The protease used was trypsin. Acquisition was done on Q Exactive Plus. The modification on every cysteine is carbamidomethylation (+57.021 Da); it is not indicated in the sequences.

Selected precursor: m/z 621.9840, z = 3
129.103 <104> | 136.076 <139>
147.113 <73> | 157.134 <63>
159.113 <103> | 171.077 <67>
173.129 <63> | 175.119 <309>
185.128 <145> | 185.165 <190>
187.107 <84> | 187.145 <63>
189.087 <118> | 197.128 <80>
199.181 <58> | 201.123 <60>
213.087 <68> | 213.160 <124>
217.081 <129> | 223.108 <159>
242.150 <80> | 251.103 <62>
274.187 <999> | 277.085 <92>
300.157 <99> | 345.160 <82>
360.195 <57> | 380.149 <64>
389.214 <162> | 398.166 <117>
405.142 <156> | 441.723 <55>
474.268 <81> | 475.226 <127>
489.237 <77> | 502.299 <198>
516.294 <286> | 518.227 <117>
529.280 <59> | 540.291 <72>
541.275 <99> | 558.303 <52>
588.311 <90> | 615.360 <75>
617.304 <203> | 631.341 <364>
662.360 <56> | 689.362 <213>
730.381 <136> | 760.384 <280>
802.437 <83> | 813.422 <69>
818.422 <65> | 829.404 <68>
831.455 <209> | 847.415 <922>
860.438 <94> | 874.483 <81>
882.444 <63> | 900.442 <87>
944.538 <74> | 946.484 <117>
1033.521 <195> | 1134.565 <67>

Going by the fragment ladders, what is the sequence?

The neutral mass calculated from the precursor m/z 621.9840 and charge 3+ is 1862.930 Da.

The y ions, taken from the C-terminus, build up from water plus a proton (19.018):
y1 175.119: +156.101 = R
y2 274.187: +99.068 = V
y3 389.214: +115.027 = D
y4 502.299: +113.085 = L/I
y5 631.341: +129.042 = E
y6 760.384: +129.043 = E
y7 847.415: +87.031 = S
y8 946.484: +99.069 = V
y9 1033.521: +87.037 = S
y10 1134.565: +101.044 = T
Spacing between the final y ion and MH+: 729.37 = unidentified residues

From a start of one proton (1.007), the b ions read from the N-terminal end:
b2 213.160: +212.153 = a mass that would fit L/I + V
b3 360.195: +147.035 = M(+15.99)
b4 489.237: +129.042 = E
b6 730.381: +241.144 = a mass that would fit L/I + Q

Reading, N- to C-terminus: [gap 212.153]M(ox)E[gap 241.144]TSVSEELDVR (unresolved stretches are given as masses). Read L as L or I.

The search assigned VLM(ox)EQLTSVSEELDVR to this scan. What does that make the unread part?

Gap 212.153 -> VL (212.152)
Gap 241.144 -> QL (241.143)
Whole peptide: calculated 1862.930 Da, measured 1862.930.

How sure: 0.99
Peak identities:
175.119	y1
274.187	y2
389.214	y3
502.299	y4
631.341	y5
760.384	y6
847.415	y7
946.484	y8
1033.521	y9
1134.565	y10
213.160	b2
360.195	b3
489.237	b4
730.381	b6
829.404	y7-H2O
813.422	b7-H2O
900.442	b8-H2O
185.165	a2
159.113	internal SV-CO
171.077	internal TS-H2O
187.107	internal SV
189.087	internal TS
217.081	internal SE
242.150	internal QL
277.085	internal M(ox)E
405.142	internal M(ox)EQ
518.227	internal LM(ox)EQ